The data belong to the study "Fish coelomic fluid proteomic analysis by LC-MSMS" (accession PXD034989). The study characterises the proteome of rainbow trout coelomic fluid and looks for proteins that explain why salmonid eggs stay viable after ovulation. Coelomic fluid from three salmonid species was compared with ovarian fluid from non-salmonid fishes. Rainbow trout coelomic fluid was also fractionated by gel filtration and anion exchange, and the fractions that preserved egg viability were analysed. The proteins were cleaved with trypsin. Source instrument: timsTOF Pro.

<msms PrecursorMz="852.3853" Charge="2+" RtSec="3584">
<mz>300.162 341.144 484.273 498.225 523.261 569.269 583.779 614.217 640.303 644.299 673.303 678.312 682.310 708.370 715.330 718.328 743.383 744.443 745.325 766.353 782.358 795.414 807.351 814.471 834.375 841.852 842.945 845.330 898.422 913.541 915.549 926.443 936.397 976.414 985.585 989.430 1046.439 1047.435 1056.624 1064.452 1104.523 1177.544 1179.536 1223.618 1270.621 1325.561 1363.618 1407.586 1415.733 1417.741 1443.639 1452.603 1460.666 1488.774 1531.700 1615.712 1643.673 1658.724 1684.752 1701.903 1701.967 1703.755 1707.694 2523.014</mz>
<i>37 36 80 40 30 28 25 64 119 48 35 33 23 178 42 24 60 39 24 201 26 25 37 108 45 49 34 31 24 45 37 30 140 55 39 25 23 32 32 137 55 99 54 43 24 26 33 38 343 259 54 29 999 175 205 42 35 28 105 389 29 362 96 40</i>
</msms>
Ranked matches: {"GDAPWLQEEC(cam)EEIK": "99%"}
Mods: carbamidomethylation on C10 | Formula: C73H110N18O27S | Precursor mass error: +3.0 ppm | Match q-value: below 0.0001 | Precursor neutral mass: 1702.756 Da | Order not fixed by the main ion series: G1-D2, C10-K14
Peak assignments: 341.144 b4, 640.303 b6, 673.303 y10-H2O++, 678.312 y5, 682.310 y10++, 766.353 y12++, 807.351 y6, 936.397 y7, 1046.439 y8-H2O, 1047.435 y8-NH3, 1064.452 y8, 1177.544 y9, 1363.618 y10, 1443.639 y11-NH3, 1460.666 y11, 1531.700 y12, 1703.755 prec